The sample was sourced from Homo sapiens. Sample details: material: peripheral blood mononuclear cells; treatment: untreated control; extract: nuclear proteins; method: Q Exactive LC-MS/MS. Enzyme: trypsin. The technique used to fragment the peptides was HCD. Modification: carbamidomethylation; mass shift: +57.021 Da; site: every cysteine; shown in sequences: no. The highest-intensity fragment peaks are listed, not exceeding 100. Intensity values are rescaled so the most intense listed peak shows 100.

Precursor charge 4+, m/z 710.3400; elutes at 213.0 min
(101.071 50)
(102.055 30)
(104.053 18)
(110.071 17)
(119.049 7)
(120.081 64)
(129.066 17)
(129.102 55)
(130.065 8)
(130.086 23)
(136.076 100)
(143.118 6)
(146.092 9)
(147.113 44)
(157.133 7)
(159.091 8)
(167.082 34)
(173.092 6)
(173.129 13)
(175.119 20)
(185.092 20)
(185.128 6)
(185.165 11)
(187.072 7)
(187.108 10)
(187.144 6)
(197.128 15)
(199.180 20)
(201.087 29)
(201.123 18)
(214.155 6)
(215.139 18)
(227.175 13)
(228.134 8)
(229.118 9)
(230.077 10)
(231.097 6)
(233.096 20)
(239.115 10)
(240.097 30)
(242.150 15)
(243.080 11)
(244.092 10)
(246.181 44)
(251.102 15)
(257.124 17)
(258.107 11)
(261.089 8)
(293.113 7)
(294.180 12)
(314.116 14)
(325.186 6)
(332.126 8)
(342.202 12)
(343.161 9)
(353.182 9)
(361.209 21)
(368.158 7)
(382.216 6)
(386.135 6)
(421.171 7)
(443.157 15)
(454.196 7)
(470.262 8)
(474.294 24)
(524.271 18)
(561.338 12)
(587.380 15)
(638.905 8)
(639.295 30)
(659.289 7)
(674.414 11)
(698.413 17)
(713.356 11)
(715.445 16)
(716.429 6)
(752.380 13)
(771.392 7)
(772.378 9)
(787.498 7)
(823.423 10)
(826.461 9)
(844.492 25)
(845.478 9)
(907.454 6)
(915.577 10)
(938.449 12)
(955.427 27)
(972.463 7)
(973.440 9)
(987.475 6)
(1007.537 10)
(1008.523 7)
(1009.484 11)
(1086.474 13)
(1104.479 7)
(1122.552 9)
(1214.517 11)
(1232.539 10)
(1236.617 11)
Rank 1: EMAEIRDQMQQQLNDYEQLLDVK as its M+1 isotope (confidence 0.50); alternatively EMAEIRDQMQQQ[Deamidated]LNDYEQLLDVK (confidence 0.15); alternatively EMAEIRDQMQQ[Deamidated]QLNDYEQLLDVK (confidence 0.15); alternatively EMAEIRDQMQQQLN[Deamidated]DYEQLLDVK (confidence 0.05)
From protein: Lamin-B1 (LMNB1, P20700)
Annotation under the best match:
101.07: immonium Q
102.06: a(1)
104.05: immonium M
129.10: y(1)-H2O
130.09: y(1)-NH3
136.08: immonium Y
147.11: y(1)
233.10: a(2)
243.08: b(2)-H2O
246.18: y(2)
261.09: b(2)
314.12: b(3)-H2O
332.13: b(3)
342.20: LLD internal
343.16: LND internal
361.21: y(3)
421.17: YEQ internal
443.16: b(4)-H2O
470.26: QLLD internal
474.29: y(4)
587.38: y(5)
698.41: y(6)-NH3
715.45: y(6)
826.46: y(7)-H2O
844.49: y(7)
955.43: b(8)-H2O
973.44: b(8)
1007.54: y(8)
1086.47: b(9)-H2O
1104.48: b(9)
1122.55: y(9)
1214.52: b(10)-H2O
1232.54: b(10)
1236.62: y(10)